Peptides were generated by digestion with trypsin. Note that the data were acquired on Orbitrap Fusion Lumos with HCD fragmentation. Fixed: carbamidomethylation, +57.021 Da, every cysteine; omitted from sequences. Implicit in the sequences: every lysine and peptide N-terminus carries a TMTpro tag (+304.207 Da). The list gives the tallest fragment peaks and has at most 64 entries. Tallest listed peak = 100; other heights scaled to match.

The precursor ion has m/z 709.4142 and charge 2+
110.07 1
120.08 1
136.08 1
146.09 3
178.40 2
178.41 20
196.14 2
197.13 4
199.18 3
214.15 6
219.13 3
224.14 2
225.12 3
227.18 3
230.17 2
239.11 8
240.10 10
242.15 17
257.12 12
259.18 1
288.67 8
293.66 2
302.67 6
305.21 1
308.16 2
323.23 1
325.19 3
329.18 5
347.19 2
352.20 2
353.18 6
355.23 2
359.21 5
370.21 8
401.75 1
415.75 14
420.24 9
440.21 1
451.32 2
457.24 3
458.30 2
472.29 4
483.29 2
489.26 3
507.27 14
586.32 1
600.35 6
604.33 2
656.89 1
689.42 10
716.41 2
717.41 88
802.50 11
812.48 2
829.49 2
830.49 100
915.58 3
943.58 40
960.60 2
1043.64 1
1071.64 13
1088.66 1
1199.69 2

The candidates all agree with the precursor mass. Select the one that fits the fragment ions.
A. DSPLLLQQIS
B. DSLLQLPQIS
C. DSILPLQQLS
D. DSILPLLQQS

Selected: A, DSPLLLQQIS.

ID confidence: 99%
Fragment matches: 830.49 = b5, 717.41 = b4, 943.58 = b6, 242.15 = internal-LQ, 507.27 = b2, 1071.64 = b7, 257.12 = internal-QQ, 802.50 = a5, 689.42 = a4, 420.24 = b1, 370.21 = internal-LQQ, 214.15 = internal-LQ-CO, 329.18 = y3-H2O, 915.58 = a6, 457.24 = y4-H2O, 199.18 = internal-LL-CO, 219.13 = y2, 227.18 = internal-LL, 489.26 = b2-H2O, 355.23 = internal-LLQ, 1199.69 = b8, 812.48 = b5-H2O, 347.19 = y3, 604.33 = b3, 483.29 = internal-LLQQ, 1043.64 = a7, 305.21 = cleaved tag, 586.32 = b3-H2O